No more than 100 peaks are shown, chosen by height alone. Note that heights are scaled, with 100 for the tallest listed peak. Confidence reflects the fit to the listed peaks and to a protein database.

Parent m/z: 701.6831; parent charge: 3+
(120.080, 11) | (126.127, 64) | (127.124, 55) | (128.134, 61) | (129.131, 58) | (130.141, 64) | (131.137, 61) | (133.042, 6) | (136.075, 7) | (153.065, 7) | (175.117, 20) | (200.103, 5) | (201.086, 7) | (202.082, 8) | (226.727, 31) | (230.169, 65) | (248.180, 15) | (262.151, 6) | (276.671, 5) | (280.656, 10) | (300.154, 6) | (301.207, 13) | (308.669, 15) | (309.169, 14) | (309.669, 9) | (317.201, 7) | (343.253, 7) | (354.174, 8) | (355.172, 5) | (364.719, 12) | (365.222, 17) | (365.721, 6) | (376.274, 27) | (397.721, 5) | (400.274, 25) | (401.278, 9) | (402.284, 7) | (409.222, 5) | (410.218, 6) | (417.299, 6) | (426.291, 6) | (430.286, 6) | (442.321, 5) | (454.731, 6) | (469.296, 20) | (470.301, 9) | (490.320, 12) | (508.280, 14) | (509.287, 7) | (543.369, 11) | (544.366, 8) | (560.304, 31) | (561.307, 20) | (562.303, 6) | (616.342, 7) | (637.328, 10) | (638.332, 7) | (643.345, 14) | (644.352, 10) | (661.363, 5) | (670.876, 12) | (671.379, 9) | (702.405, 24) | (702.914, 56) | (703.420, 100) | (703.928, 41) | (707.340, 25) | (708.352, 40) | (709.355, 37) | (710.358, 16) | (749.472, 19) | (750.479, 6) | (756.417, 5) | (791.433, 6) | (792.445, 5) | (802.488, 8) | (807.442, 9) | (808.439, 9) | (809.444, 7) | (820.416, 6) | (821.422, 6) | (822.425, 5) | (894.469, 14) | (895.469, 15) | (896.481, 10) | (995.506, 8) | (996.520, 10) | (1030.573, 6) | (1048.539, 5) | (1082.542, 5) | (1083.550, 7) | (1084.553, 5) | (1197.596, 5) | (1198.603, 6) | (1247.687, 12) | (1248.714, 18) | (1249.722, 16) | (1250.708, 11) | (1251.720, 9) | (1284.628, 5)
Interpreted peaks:
120.080: immonium F
126.127: tag reporter
127.124: tag reporter
128.134: tag reporter
129.131: tag reporter
130.141: tag reporter
131.137: tag reporter
133.042: immonium C(cam)
175.117: y1
230.169: cleaved tag
262.151: y2
300.154: internal-VAE
301.207: b1
400.274: b2
401.278: b2 iso1
409.222: y3
508.280: y4
509.287: y4 iso1
560.304: b3
561.307: b3 iso1
562.303: b3 iso2
637.328: y5
638.332: y5 iso1
643.345: b4-CH4SO
644.352: b4-CH4SO iso1
707.340: b4
708.352: y6
709.355: y6 iso1
710.358: y6 iso2
756.417: b5-CH4SO
807.442: y7
808.439: y7 iso1
809.444: y7 iso2
820.416: b5
821.422: b5 iso1
822.425: b5 iso2
894.469: y8
895.469: y8 iso1
896.481: y8 iso2
995.506: y9
1082.542: y10
Match: [+229.1629]-AVC[+57.0215]M[+15.9949]ISNSTSVAEVFSR, 0.99
Chemical formula: C85[13C]4H148N23[15N]O30S2
Precursor error: -3.1 ppm
Cleavages seen: 15 of 16
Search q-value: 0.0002

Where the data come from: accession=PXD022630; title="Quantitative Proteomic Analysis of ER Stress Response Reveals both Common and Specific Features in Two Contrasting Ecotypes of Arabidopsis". Biological source: Arabidopsis thaliana. Sample details: material: whole seedlings. Protease: trypsin. Fragment spectra were generated by HCD and measured on Q Exactive.